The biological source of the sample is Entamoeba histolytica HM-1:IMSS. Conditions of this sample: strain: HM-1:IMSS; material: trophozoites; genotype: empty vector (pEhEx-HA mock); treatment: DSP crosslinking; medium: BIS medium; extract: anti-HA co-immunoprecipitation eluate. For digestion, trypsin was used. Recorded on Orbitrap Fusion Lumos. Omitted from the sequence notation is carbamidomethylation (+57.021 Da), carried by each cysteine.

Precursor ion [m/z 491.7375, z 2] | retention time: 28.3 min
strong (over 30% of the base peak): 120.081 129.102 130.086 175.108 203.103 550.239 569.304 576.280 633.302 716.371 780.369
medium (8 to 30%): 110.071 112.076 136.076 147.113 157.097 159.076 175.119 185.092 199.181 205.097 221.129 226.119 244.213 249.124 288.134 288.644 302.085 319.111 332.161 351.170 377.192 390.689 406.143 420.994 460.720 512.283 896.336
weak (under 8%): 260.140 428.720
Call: TTFGPQGM(+15.99)K
Reliability: 99%
Other candidates: nothing close
Monoisotopic mass: 981.4590 Da
Precursor error: +1.5 ppm
Intensity explained: 77%
Residues the ladder does not order: P5-Q6, G7-M8
Peak identities: 147.113: y1 | 351.170: y3 | 576.280: y5 | 288.644: y5 2+ | 633.302: y6 | 780.369: y7 | 390.689: y7 2+ | 203.103: b2 | 129.102: y1-H2O | 130.086: y1-NH3 | 512.283: y5-CH4SO | 569.304: y6-CH4SO | 716.371: y7-CH4SO | 185.092: b2-H2O | 332.161: b3-H2O | 175.108: a2 | 205.097: int FG | 221.129: int TF-CO | 226.119: int PQ | 249.124: int TF | 120.081: immonium F